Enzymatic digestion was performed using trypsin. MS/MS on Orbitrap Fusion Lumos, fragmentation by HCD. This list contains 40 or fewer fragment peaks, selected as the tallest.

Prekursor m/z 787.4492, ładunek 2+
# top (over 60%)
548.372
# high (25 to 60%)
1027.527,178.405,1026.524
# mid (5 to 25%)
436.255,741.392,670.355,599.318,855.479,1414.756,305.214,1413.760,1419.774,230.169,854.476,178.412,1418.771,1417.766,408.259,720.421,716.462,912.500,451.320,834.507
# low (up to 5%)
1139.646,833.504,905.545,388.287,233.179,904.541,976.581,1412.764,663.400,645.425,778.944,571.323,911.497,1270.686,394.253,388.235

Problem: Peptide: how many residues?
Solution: Peptide length = 9 residues.

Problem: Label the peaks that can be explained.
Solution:
451.320 → y1 +K(tmtpro)
548.372 → y2 +P
663.400 → y3 +D
720.421 → y4 +G
833.504 → y5 +L
904.541 → y6 +A
436.255 → b1 +(tmtpro)-M
599.318 → b2 +Y
670.355 → b3 +A
741.392 → b4 +A
854.476 → b5 +L
911.497 → b6 +G
1026.524 → b7 +D
408.259 → a1
571.323 → a2
305.214 → intact tag

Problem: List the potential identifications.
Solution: {"(tmtpro)-MYAALGDPK(tmtpro)": "very high"}

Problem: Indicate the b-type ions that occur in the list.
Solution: b1, b2, b3, b4, b5, b6 and b7.

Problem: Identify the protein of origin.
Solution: DNA-dependent protein kinase catalytic subunit (PRKDC, P78527), residues 3613 to 3621.

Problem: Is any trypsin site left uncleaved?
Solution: No, none.